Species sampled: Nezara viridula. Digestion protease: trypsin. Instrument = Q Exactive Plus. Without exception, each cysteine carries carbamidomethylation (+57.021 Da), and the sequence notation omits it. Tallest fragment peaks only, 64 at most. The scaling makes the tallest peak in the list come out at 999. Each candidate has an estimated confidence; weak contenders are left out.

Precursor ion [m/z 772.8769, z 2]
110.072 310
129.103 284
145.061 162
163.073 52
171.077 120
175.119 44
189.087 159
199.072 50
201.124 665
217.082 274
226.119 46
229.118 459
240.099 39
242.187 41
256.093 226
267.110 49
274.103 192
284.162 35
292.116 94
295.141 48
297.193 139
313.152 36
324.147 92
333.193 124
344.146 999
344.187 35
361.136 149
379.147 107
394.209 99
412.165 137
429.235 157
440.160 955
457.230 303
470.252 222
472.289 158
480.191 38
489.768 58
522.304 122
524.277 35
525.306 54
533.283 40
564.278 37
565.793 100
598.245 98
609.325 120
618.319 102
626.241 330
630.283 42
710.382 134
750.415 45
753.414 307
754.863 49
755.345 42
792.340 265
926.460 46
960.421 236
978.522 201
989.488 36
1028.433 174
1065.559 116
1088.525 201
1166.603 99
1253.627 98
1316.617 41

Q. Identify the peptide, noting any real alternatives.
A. DLDIKPAPQSTSEGS
Chance of being right: 0.99

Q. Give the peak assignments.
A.
ion	m/z
y2	163.073
y3	292.116
y4	379.147
y5	480.191
y8	792.340
y10	960.421
y11	1088.525
y13	1316.617
b2	229.118
b3	344.146
b4	457.230
b7	753.414
b9	978.522
b9^2	489.768
b10	1065.559
b10^2	533.283
b11	1166.603
b12	1253.627
y2-H2O	145.061
y3-H2O	274.103
y4-H2O	361.136
b10-H2O^2	524.277
b12-H2O^2	618.319
a2	201.124
a4	429.235
ST-H2O internal	171.077
ST internal	189.087
SE-H2O internal	199.072
SE internal	217.082
PQ internal	226.119
IK internal	242.187
PQS-H2O internal	295.141
KPA internal	297.193
PQS internal	313.152
PAPQ internal	394.209

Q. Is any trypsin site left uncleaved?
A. No, none.